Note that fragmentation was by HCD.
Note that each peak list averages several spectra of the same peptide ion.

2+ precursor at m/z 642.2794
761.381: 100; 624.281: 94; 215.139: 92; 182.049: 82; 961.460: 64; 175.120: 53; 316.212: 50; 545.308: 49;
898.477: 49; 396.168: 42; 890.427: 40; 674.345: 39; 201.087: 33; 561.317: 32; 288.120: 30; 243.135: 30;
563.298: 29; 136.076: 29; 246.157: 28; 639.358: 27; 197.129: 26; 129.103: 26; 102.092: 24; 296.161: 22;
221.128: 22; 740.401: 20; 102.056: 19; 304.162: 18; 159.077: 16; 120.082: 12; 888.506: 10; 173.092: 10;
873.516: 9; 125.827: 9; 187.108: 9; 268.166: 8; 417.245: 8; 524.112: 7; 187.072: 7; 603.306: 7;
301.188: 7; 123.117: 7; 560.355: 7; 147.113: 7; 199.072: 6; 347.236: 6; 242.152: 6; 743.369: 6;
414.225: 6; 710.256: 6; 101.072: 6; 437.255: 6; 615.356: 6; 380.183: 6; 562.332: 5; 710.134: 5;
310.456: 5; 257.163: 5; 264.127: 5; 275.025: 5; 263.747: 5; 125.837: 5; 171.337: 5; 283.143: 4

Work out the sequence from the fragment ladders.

Neutral precursor mass: 1282.544 Da, from m/z 642.2794 at charge 2+.

y fragments, read from the C-terminus, starting with one water and one proton (19.018):
y1 175.120: +156.102 = R
y2 304.162: +129.042 = E
y3 417.245: +113.083 = L/I
y? 545.308: +128.063 = a mass that would fit Q, or A + G
y? 674.345: +129.037 = E
y? 761.381: +87.036 = S
y? 890.427: +129.046 = E
y? 961.460: +71.033 = A
Last y ion to MH+: 322.09 = residues left unassigned

These singly charged ions give only part of the sequence: (322.09 Da)AESE(128.063 Da)LER. L stands for leucine or isoleucine, which have the same mass.

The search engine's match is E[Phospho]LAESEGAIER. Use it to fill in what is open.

322.09: E[Phospho]L, 322.093 by calculation
128.063: GA, 128.059 by calculation
Whole peptide: calculated 1282.544 Da, measured 1282.544.

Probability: 0.99
Interpreted peaks: 102.056 -> immonium E; 175.120 -> y1+; 242.152 -> internal GAI; 288.120 -> internal AES; 304.162 -> y2+; 417.245 -> y3+; 545.308 -> y5+; 674.345 -> y6+; 743.369 -> y7-H2O+; 761.381 -> y7+; 890.427 -> y8+; 961.460 -> y9+